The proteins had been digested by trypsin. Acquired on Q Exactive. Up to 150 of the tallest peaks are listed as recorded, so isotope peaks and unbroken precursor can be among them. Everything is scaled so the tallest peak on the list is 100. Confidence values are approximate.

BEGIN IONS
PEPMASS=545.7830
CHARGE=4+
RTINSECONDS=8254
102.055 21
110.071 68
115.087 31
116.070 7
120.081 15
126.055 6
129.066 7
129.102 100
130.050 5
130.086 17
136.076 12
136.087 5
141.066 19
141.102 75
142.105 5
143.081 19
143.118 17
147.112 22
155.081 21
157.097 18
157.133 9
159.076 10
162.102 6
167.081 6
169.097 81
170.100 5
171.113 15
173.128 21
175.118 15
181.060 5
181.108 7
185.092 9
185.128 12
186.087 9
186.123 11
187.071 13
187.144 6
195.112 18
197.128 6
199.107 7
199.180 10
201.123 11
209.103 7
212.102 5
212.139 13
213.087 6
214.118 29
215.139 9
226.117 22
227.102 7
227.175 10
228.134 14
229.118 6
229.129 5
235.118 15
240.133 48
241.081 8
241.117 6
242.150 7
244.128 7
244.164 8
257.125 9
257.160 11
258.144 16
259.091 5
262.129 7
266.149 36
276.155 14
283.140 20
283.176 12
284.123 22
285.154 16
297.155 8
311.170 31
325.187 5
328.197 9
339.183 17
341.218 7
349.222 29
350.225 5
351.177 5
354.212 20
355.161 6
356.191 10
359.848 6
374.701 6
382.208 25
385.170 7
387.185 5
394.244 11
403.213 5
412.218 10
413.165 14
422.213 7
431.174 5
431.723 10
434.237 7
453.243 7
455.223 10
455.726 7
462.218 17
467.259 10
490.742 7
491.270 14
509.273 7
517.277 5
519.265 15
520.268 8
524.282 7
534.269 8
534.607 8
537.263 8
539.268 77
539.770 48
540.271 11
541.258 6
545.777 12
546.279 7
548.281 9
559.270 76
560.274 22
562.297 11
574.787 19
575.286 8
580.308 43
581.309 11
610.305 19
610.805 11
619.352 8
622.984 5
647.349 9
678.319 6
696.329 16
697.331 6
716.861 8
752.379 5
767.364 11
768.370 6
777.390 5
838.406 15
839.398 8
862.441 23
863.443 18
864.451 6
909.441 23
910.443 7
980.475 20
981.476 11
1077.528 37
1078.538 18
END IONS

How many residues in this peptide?
Its length is 24 residues.

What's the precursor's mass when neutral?
Neutral mass: 2179.103 Da; formula: (m/z − 1.00728) × 4.

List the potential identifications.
{"ADKPPAPAGGVAAPAAAAHPGEEK": "very high, 99%"}

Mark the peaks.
[(102.055, "immonium E"), (110.071, "immonium H"), (129.102, "y1-18"), (130.086, "y1-17"), (147.112, "y1"), (159.076, "a2"), (186.087, "internal AGG"), (187.071, "b2"), (214.118, "internal GGV"), (226.117, "internal PAG"), (228.134, "internal GVA"), (240.133, "internal APA"), (242.150, "internal VAA"), (258.144, "y2-18"), (266.149, "internal PPA"), (276.155, "y2"), (283.140, "internal PAGG"), (284.123, "internal PGE"), (285.154, "internal AGGV"), (297.155, "b3-18"), (311.170, "internal AAPA"), (339.183, "b7^2"), (351.177, "internal AAAH"), (359.848, "y11^3"), (374.701, "b8^2"), (382.208, "internal PAGGV"), (387.185, "y3-18"), (394.244, "internal KPPA"), (403.213, "b9^2"), (412.218, "b4"), (413.165, "internal PGEE"), (431.723, "b10^2"), (434.237, "internal PPAPA"), (453.243, "internal PAGGVA"), (455.223, "y9^2"), (455.726, "y9^2 isotope"), (462.218, "y4"), (490.742, "y10^2"), (509.273, "b5"), (519.265, "internal PAAAAH"), (520.268, "internal PAAAAH isotope"), (534.269, "y18^3"), (534.607, "y18^3 isotope"), (539.268, "y11^2"), (539.770, "y11^2 isotope"), (540.271, "y11^2 2nd isotope"), (541.258, "y5-18"), (545.777, "parent^4"), (559.270, "y5"), (560.274, "y5 isotope"), (562.297, "b6-18"), (574.787, "y12^2"), (575.286, "y12^2 isotope"), (580.308, "b6"), (581.309, "b6 isotope"), (610.305, "y13^2"), (610.805, "y13^2 isotope"), (678.319, "y6-18"), (696.329, "y6"), (697.331, "y6 isotope"), (716.861, "y16^2"), (752.379, "y17^2"), (767.364, "y7"), (768.370, "y7 isotope"), (838.406, "y8"), (862.441, "b10"), (863.443, "b10 isotope"), (864.451, "b10 2nd isotope"), (909.441, "y9"), (910.443, "y9 isotope"), (980.475, "y10"), (981.476, "y10 isotope"), (1077.528, "y11"), (1078.538, "y11 isotope")]

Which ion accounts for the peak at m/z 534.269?
The peak at m/z 534.269 is assigned to y18^3, which represents the last 18 residues (PAGGVAAPAAAAHPGEEK), charge 3+.

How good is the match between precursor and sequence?
The mass error is +0.3 ppm, as the calculated m/z is 545.7828.

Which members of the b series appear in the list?
b2, b4, b5, b6, b7, b8, b9 and b10.

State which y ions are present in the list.
y1, y2, y4, y5, y6, y7, y8, y9, y10, y11, y12, y13, y16, y17 and y18.